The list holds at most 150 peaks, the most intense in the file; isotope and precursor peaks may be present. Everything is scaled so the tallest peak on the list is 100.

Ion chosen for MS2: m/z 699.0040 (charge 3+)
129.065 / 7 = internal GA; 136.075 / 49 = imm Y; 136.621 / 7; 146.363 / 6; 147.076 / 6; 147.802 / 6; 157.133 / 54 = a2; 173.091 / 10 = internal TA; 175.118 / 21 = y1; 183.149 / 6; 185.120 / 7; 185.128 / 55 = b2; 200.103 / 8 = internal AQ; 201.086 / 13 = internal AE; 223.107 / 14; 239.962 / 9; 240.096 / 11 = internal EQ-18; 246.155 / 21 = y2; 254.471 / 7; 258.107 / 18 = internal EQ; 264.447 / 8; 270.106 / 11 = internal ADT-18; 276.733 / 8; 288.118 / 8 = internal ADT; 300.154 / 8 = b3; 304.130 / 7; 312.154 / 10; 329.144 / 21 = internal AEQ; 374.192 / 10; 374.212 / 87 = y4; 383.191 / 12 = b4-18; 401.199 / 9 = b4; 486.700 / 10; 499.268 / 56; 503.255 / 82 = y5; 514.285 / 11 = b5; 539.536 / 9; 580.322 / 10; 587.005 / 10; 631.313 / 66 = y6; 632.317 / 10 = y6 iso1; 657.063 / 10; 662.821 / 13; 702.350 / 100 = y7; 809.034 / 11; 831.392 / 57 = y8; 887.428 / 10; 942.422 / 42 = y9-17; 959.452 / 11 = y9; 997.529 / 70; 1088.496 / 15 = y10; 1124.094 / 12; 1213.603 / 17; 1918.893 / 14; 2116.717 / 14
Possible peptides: {"IADTLTASYAEQEAQEGAAR": 0.99}
Mods: none; Calculated monoisotopic mass: 2093.9865 Da; Intensity explained: 68%; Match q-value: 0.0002; Neutral mass: 2093.990 Da; Order not fixed by the main ion series: I1-A2, T6-A10, G17-A18

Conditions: This sample is of Candidatus Thiodictyon syntrophicum str. Cad16 origin. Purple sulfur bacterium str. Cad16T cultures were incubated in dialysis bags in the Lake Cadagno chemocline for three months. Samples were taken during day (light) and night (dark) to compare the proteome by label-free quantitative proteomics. Sample conditions: strain: Cad16T; genome: GCA_002813775.1; material: cells from in situ dialysis bag culture; medium: autotrophic Pfennig's medium II; setting: Lake Cadagno chemocline, in situ. Digestion: trypsin. Mass spectrometer: Q Exactive. Fragmentation method: HCD.